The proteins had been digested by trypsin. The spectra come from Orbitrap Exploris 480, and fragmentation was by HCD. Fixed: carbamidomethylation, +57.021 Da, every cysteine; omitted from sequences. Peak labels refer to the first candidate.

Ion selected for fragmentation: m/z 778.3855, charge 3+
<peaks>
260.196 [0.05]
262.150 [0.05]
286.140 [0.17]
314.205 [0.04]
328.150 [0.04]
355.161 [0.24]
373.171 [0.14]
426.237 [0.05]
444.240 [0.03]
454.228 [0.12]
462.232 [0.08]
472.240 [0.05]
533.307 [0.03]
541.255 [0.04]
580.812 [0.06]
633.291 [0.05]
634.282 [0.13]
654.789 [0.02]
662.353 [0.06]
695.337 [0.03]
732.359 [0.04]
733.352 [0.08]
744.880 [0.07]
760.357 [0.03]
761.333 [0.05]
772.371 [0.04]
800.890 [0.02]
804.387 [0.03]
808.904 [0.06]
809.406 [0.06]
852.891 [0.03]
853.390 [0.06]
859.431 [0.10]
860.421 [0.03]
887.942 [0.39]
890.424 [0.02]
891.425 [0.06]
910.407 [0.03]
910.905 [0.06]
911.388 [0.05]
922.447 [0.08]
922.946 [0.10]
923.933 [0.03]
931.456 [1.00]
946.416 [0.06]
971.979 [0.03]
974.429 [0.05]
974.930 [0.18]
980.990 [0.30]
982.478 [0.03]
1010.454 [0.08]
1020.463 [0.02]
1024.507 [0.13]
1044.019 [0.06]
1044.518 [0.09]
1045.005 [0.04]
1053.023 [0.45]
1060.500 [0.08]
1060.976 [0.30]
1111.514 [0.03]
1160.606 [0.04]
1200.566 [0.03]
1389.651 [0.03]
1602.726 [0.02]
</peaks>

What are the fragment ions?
{"260.196": "y2 +LK", "533.307": "y4 +CL", "662.353": "y5 +E", "1160.606": "y9", "580.812": "y9(2+)", "695.337": "y11(2+) +ND", "744.880": "y12(2+) +V", "808.904": "y13(2+) +Q", "859.431": "y14(2+) +T", "887.942": "y15(2+) +G", "931.456": "y16(2+) +S", "980.990": "y17(2+) +V", "1024.507": "y18(2+) +S", "1053.023": "y19(2+) +G", "286.140": "b3 +DLG", "373.171": "b4 +S", "472.240": "b5 +V", "760.357": "y6-NH3", "922.447": "y16-H2O(2+)", "922.946": "y16-NH3(2+)", "971.979": "y17-H2O(2+)", "1044.019": "y19-H2O(2+)", "355.161": "b4-H2O", "454.228": "b5-H2O", "541.255": "b6-H2O", "772.371": "prec-H2O(3+)", "809.406": "y13(2+)+i", "1044.518": "y19-H2O(2+)+i"}

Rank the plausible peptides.
DLGSVSGTQVNDQRVDECLLK
Chance of being right: 99%

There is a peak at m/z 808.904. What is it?
Ion y13(2+) is the peak at m/z 808.904: the last 13 residues (QVNDQRVDECLLK), charge 2+.

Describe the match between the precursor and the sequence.
The error is +0.8 ppm relative to the theoretical m/z of 778.3849.